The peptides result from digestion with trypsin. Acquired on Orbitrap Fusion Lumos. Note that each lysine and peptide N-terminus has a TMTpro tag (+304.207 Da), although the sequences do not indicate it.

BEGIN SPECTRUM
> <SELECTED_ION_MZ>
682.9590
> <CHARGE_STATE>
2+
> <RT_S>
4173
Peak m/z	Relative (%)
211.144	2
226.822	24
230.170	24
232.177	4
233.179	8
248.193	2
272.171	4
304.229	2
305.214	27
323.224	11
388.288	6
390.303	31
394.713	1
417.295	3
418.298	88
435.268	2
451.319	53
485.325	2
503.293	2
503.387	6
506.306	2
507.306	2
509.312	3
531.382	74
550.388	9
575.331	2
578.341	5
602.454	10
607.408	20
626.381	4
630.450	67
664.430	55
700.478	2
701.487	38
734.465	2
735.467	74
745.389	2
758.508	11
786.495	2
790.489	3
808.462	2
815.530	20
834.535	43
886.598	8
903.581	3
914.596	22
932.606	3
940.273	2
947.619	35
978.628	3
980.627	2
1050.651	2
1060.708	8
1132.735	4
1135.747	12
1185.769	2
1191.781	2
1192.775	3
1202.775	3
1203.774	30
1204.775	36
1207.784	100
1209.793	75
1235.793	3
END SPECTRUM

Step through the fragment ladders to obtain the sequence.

Given a precursor m/z of 682.9590 and a charge of 2+, the neutral mass equals 1363.903 Da.

With water plus a proton (19.018) as the starting point, the y ladder from the C-terminus reads:
y1 451.319: +432.301 = K(+304.21)
y2 550.388: +99.069 = V
y3 607.408: +57.020 = G
y4 664.430: +57.022 = G
y5 735.467: +71.037 = A
y6 834.535: +99.068 = V
y7 947.619: +113.084 = L/I
From the last y ion up to MH+: 417.29 = L/I with the terminal +304.21

b series | from N-terminus | start H+ (1.007):
b1 418.298: +417.291 = L/I with the terminal +304.21
b2 531.382: +113.084 = L/I
b3 630.450: +99.068 = V
b4 701.487: +71.037 = A
b5 758.508: +57.021 = G
b6 815.530: +57.022 = G
b7 914.596: +99.066 = V
Final b -> MH+ less water: 432.30 = K(+304.21)

The peptide in the match is LLVAGGVK, at 1363.905 Da by calculation. These steps cannot tell L from I.

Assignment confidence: firm
Assignments:
ion	m/z
tag ion	305.21
a1	390.30
b1	418.30
y1	451.32
a2	503.39
b2	531.38
y2	550.39
a3	602.45
y3	607.41
b3	630.45
y4	664.43
b4	701.49
y5	735.47
b5	758.51
b6	815.53
y6	834.54
a7	886.60
b7	914.60
y7	947.62